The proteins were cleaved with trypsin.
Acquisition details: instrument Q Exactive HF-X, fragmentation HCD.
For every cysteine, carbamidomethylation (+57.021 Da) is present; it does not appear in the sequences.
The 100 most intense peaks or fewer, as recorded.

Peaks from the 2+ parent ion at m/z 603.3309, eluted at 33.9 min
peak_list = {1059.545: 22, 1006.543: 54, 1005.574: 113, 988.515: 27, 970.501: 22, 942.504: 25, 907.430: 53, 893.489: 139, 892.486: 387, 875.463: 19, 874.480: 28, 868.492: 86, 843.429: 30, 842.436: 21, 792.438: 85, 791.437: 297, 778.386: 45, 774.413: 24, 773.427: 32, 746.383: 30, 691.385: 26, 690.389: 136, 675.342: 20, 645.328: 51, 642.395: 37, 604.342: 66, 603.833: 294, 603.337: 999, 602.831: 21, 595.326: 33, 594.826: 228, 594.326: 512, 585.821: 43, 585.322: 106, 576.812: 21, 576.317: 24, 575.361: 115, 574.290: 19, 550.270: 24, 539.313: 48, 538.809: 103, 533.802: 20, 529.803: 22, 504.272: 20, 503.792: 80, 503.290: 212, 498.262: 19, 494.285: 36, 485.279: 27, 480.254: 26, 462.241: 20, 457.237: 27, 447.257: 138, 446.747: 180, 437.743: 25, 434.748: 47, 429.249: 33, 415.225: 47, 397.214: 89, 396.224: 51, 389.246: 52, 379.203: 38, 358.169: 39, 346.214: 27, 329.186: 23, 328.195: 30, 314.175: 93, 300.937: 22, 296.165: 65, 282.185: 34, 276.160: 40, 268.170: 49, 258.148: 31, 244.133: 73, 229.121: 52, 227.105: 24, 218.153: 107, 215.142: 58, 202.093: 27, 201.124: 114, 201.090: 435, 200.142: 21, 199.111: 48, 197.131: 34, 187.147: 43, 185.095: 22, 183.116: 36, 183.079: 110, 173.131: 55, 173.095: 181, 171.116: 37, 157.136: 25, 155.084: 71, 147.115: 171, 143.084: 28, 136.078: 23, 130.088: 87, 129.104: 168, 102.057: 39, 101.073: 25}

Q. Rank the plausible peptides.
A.
  EALTTDKTQAK (secure, 99%)

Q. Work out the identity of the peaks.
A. 101.073 = imm. Q, 102.057 = a1, 129.104 = y1-H2O, 130.088 = y1-NH3, 147.115 = y1, 173.095 = a2, 183.079 = b2-H2O, 187.147 = internal-LT-CO, 197.131 = internal-LT-H2O, 200.142 = y2-H2O, 201.090 = b2, 201.124 = y2-NH3, 202.093 = b2 iso1, 215.142 = internal-LT, 218.153 = y2, 244.133 = internal-DK, 296.165 = b3-H2O, 314.175 = b3, 329.186 = y3-NH3, 346.214 = y3, 396.224 = y7++, 397.214 = b4-H2O, 415.225 = b4, 429.249 = y4-H2O, 437.743 = y8-H2O++, 446.747 = y8++, 494.285 = y9-H2O++, 498.262 = b5-H2O, 503.290 = y9++, 503.792 = y9++ iso1, 529.803 = y10-H2O++, 538.809 = y10++, 539.313 = y10++ iso1, 575.361 = y5, 594.326 = prec-H2O++, 594.826 = prec-H2O++ iso1, 595.326 = prec-H2O++ iso2, 690.389 = y6, 773.427 = y7-H2O, 774.413 = y7-NH3, 791.437 = y7, 792.438 = y7 iso1, 842.436 = b8-H2O, 843.429 = b8-NH3, 874.480 = y8-H2O, 875.463 = y8-NH3, 892.486 = y8, 893.489 = y8 iso1, 970.501 = b9-H2O, 988.515 = b9, 1005.574 = y9, 1059.545 = b10

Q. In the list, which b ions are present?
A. b2, b3, b4, b9 and b10.